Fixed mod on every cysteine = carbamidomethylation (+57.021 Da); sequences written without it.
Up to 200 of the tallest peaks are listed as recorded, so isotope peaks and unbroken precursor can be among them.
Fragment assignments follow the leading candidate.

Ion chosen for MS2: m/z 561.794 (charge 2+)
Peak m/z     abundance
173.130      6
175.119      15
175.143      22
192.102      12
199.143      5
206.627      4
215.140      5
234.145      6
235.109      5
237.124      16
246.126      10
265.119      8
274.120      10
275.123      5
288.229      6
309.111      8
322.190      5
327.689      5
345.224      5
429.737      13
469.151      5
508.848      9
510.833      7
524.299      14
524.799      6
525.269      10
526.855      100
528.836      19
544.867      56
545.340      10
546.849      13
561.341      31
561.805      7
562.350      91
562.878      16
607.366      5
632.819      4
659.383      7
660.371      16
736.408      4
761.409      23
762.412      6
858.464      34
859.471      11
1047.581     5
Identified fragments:
  175.119 y1
  345.224 y3
  545.340 y5
  660.371 y6
  761.409 y7
  858.464 y8
  429.737 y8²⁺
  265.119 b2
  237.124 a2
  762.412 y7 isotope
  859.471 y8 isotope
Proposed peptide: YTPTDSLGLR - secure, 99%
Modified residues: none
Chemical formula: C49H79N13O17
Calculated mass: 1121.5717 Da
Precursor neutral mass: 1121.573 Da
Order taken from the database: Y1-T2, S6-L7, G8-L9

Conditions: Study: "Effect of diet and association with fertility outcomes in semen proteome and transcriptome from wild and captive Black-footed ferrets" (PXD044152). The sample was prepared from Mustela nigripes. Sample conditions: material: semen (pooled by diet group); method: C18 nanoLC 60 min, Orbitrap Exploris 480, data-dependent acquisition. Enzyme: trypsin.